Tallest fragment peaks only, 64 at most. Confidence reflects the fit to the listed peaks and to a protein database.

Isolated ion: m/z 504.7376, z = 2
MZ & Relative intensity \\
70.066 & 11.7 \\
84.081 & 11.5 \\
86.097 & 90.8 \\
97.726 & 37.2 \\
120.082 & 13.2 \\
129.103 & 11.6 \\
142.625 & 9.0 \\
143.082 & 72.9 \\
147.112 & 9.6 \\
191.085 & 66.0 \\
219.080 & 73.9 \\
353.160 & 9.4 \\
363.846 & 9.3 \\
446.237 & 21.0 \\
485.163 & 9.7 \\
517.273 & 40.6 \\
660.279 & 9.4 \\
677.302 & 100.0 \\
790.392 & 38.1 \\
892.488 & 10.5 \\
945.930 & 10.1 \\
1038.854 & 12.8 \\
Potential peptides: {"SMIC[Carbamidomethyl]AGGQGK": 0.99}
Mods: carbamidomethylation on C4
Elemental formula: C39H69N13O14S2
Calculated mass: 1007.4528 Da
Explained intensity: 70%
Bonds covered: 5 of 9
Protein: Peptidase S1 domain-containing protein (NEMVEDRAFT_v1g105779, A7S5Y0)
Position in protein: 170-179
Residues whose order the peaks leave open: S1-M2, G6-G9
Assigned peaks: 84.08 [K-NH3 immonium]; 86.10 [L/I immonium]; 129.10 [y1-H2O]; 147.11 [y1]; 191.09 [a2]; 219.08 [b2]; 446.24 [y5]; 517.27 [y6]; 660.28 [y7-NH3]; 677.30 [y7]; 790.39 [y8]

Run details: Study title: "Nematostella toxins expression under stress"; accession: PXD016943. The sample was obtained from Nematostella vectensis. Recorded for this sample: material: whole polyps (3 females pooled); strain: North Carolina population; treatment: control (20 °C, normal conditions). Protease used: trypsin. Mass spectrometer Q Exactive, fragmentation HCD.